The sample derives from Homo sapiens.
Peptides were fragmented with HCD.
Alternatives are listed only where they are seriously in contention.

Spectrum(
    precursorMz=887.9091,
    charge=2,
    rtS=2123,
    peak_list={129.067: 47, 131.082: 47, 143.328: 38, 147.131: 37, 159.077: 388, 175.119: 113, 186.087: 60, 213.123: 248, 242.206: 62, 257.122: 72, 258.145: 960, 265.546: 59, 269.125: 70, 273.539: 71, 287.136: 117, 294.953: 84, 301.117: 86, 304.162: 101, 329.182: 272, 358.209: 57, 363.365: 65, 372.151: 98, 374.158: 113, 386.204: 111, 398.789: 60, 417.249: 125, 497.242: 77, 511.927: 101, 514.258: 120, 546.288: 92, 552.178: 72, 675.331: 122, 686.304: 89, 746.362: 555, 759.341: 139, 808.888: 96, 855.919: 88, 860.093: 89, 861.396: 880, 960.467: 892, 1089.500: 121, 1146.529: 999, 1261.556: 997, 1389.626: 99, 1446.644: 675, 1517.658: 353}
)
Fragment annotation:
175.119,y1 +R
304.162,y2 +Q(deam)
417.249,y3 +L
546.288,y4 +E
675.331,y5 +E
746.362,y6 +A
861.396,y7 +D
960.467,y8 +V
1089.500,y9 +E
1146.529,y10 +G
1261.556,y11 +D
1389.626,y12 +Q
1446.644,y13 +G
1517.658,y14 +A
759.341,y14^2
159.077,b2 +SA
258.145,b3 +V
329.182,b4 +A
386.204,b5 +G
514.258,b6 +Q
686.304,b8 +DG
287.136,y2-NH3
497.242,b6-NH3
131.082,a2
358.209,a5
129.067,internal AG
186.087,internal GQ
301.117,internal GQD
372.151,internal AGQD
ID: SAVAGQDGEVDAEELQ(deam)R
Estimated probability: 99%
Modified residues: deamidation on Q16; Formula: C71H115N21O32; Share of listed intensity explained: 86%; Cleavages seen: 15 of 16; Protein: Grancalcin (GCA, P28676); Observed mass: 1773.804 Da; Stretches of unproven order: S1-A2